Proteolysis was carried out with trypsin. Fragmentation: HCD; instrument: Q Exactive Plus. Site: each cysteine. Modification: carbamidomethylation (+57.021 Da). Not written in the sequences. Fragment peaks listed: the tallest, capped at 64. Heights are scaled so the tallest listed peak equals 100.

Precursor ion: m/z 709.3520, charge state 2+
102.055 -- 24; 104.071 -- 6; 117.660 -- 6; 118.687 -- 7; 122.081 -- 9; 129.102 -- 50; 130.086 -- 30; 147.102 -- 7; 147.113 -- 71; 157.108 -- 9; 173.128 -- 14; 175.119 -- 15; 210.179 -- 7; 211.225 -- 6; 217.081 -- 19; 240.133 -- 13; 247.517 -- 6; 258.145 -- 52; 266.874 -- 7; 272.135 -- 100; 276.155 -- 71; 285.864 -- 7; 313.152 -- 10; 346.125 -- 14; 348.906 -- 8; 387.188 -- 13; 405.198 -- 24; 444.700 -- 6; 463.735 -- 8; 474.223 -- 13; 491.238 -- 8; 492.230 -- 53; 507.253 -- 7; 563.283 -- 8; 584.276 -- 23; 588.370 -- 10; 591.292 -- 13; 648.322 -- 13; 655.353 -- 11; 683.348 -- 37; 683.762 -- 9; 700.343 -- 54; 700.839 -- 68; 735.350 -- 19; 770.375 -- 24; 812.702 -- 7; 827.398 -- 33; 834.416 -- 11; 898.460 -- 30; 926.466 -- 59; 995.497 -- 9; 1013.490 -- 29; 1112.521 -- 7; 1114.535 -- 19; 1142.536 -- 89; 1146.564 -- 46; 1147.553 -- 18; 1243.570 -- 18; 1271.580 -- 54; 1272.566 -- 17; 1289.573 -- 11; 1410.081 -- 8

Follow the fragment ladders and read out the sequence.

For the precursor at m/z 709.3520 in charge state 2+, the neutral mass is 1416.689 Da.

y fragments, read from the C-terminus, starting with one water and one proton (19.018):
y1 147.113: +128.095 = K
y2 276.155: +129.042 = E
y3 405.198: +129.043 = E
y4 492.230: +87.032 = S
y5 591.292: +99.062 = V
y6 648.322: +57.030 = G
y7 735.350: +87.028 = S
y8 834.416: +99.066 = V
y ion 1146.564: +312.148 = a stretch that the mass alone does not identify
Gap between the last y ion and the whole peptide (MH+): 271.13 = a gap consistent with D + R

For the b series, read from the N-terminus and start from a proton (1.007):
b2 272.135: +271.128 = a gap consistent with D + R
b ion 584.276: +312.141 = a stretch that the mass alone does not identify
b ion 683.348: +99.072 = V
b ion 770.375: +87.027 = S
b ion 827.398: +57.023 = G
b ion 926.466: +99.068 = V
b ion 1013.490: +87.024 = S
b ion 1142.536: +129.046 = E
b ion 1271.580: +129.044 = E
Whole peptide (MH+, less water) minus the last b ion: 128.11 = K

So far the sequence reads (271.128 Da)(312.141 Da)VSGVSEEK, with masses in place of the unread parts.

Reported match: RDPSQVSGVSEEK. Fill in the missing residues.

271.128: RD, 271.128 by calculation
312.141: PSQ, 312.143 by calculation
Peptide mass: 1416.684 Da (calculated).

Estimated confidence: 0.99
Peak assignments:
102.06,immonium E
129.10,y(1)-H2O
130.09,y(1)-NH3
147.11,y(1)
217.08,int. SE
258.15,y(2)-H2O
272.14,b(2)
276.16,y(2)
313.15,int. PSQ
346.13,int. SEE
387.19,y(3)-H2O
405.20,y(3)
463.74,b(9)^2+
474.22,y(4)-H2O
492.23,y(4)
507.25,b(10)^2+
584.28,b(5)
591.29,y(5)
648.32,y(6)
655.35,a(6)
683.35,b(6)
700.34,prec-H2O^2+
700.84,prec-NH3^2+
735.35,y(7)
770.38,b(7)
827.40,b(8)
834.42,y(8)
926.47,b(9)
995.50,b(10)-H2O
1013.49,b(10)
1142.54,b(11)
1146.56,y(11)
1243.57,y(12)-H2O
1271.58,b(12)